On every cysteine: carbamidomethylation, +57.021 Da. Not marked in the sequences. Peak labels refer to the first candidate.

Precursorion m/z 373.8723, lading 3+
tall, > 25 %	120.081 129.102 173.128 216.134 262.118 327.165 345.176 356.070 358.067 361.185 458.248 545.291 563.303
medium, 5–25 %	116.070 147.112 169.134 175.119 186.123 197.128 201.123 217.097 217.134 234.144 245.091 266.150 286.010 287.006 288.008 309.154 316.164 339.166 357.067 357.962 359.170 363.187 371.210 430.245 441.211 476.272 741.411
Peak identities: b2 at 262.118, imm F at 120.081, y3-H2O at 345.176, b3 at 361.185, y5-H2O at 545.291, int SL-CO at 173.128, y2-H2O at 216.134, y5 at 563.303, y1-H2O at 129.102, b4-NH3 at 441.211, int VP-CO at 169.134, y3 at 363.187, int SL at 201.123, y7-H2O at 741.411, y1 at 147.112, y7-H2O²⁺ at 371.210, y4 at 476.272, y2 at 234.144, b2-NH3 at 245.091, int VP at 197.128
Putative peptide: FNVPVSLESK - 0.99
Chemical formula: C51H82N12O16
Monoisotopic mass: 1118.5972 Da

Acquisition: organism=Homo sapiens. Proteolytic enzyme: trypsin. Ion dissociation was performed by HCD.